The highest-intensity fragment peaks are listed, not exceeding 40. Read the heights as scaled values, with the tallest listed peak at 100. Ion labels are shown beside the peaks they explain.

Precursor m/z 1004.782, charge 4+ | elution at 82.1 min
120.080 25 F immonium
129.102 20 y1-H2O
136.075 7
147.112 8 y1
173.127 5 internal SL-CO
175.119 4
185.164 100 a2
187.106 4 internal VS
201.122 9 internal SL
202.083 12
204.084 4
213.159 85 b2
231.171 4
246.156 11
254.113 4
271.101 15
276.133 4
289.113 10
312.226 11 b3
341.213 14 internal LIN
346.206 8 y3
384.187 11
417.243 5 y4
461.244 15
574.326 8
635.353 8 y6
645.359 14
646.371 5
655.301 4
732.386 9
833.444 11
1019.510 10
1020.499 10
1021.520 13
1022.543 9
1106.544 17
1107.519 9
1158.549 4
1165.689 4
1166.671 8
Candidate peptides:
1. LVVSTSC[Carbamidomethyl]SLLHTAVDLINETKLDDEIKSWLAFAAQK (confidence 60%)

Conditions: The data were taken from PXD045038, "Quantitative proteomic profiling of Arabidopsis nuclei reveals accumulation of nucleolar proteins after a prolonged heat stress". This sample is of Arabidopsis thaliana origin. Recorded for this sample: strain: Col-0; material: seedling nuclei; time: 15-day-old seedlings; medium: MS medium with 1% sucrose; extract: nuclear protein extract. Protease used: trypsin. The instrument was Q Exactive Plus.